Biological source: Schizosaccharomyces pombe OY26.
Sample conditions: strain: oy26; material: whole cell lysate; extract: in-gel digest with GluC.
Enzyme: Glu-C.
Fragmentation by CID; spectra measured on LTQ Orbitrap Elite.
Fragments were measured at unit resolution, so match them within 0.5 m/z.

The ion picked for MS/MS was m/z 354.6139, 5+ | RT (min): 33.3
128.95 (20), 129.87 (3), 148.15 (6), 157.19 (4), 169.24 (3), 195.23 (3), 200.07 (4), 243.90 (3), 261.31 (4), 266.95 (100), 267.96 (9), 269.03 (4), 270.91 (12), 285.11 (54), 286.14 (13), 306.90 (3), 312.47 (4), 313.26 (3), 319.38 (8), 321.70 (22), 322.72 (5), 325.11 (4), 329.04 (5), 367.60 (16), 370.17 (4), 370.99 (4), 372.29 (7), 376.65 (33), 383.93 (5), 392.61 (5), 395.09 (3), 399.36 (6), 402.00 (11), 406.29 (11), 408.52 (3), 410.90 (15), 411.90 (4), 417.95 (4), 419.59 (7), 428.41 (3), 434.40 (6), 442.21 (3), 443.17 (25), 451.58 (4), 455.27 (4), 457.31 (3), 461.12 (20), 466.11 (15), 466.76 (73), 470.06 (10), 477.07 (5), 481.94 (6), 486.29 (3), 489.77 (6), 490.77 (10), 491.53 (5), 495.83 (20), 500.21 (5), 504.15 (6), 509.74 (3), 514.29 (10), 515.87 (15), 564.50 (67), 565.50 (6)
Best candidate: RKSAAKPVGRTVEKLE
Certainty: 99%
Modifications: none; Formula: C76H137N25O23; Calculated monoisotopic mass: 1768.0319 Da; Mass error: +0.7 ppm; Intensity explained: 39%; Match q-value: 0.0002; Source protein: Ribosome-associated protein oga1 (oga1, O42914); Taxon: Schizosaccharomyces pombe; Observed mass: 1768.033 Da
Fragment matches:
| m/z | ion |
|---|---|
| 128.95 | a_1 |
| 148.15 | y_1 |
| 285.11 | b_2 |
| 321.70 | b_6²⁺ |
| 376.65 | y_10³⁺ |
| 410.90 | b_8-H2O²⁺ |
| 443.17 | b_4 |
| 466.11 | y_8²⁺ |
| 495.83 | y_14³⁺ |
| 514.29 | b_5 |
| 515.87 | y_9²⁺ |
| 564.50 | y_10²⁺ |